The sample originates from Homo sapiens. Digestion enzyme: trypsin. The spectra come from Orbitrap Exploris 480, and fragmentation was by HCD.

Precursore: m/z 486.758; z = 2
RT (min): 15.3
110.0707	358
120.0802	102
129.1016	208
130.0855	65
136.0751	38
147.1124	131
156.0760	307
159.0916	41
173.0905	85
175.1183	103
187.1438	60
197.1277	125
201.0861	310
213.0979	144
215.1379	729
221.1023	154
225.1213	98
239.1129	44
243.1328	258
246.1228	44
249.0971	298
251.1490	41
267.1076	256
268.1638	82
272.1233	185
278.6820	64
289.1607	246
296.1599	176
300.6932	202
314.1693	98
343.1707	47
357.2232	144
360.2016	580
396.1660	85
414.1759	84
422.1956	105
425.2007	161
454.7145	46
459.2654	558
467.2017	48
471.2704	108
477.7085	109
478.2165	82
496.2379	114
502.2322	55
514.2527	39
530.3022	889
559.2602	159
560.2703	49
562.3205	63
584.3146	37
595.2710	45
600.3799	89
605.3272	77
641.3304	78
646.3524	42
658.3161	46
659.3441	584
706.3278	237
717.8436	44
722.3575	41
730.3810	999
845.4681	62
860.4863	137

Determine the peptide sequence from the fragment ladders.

Taking the precursor at m/z 486.758 with its charge of 2+, we get a neutral mass of 971.501 Da.

y series, read from the C-terminus, beginning at water plus a proton (19.018):
y1 175.1183: +156.1005 = R
y 289.1607: +114.0424 = a gap consistent with N, or G + G
y 360.2016: +71.0409 = A
y 459.2654: +99.0638 = V
y 530.3022: +71.0368 = A
y 659.3441: +129.0419 = E
y 730.3810: +71.0369 = A
Subtract the last y ion from the whole peptide (MH+): 242.13 = tentatively E + L/I, or K + N, order unknown

The b ladder begins at 1.007 (a proton) and is read from the N-terminus:
b2 243.1328: +242.1255 = tentatively E + L/I, or K + N, order unknown
b3 314.1693: +71.0365 = A
b5 514.2527: +200.0834 = tentatively A + E, order unknown

What the steps support is {242.1255}AEAVA{114.0424}R; they leave the rest open.

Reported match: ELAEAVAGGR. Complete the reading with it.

EL weighs 242.127, for the gap of 242.1255.
GG weighs 114.043, for the gap of 114.0424.
The peptide's calculated mass is 971.504 Da.

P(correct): 99%
Fragment ions: AE-CO internal 173.0905 | y1 175.1183 | AE internal 201.0861 | a2 215.1379 | b2-H2O 225.1213 | b2 243.1328 | AEA internal 272.1233 | y3 289.1607 | b3-H2O 296.1599 | b3 314.1693 | y4-NH3 343.1707 | y4 360.2016 | b4-H2O 425.2007 | y5 459.2654 | b5-H2O 496.2379 | b5 514.2527 | y6 530.3022 | y7-H2O 641.3304 | y7 659.3441 | y8 730.3810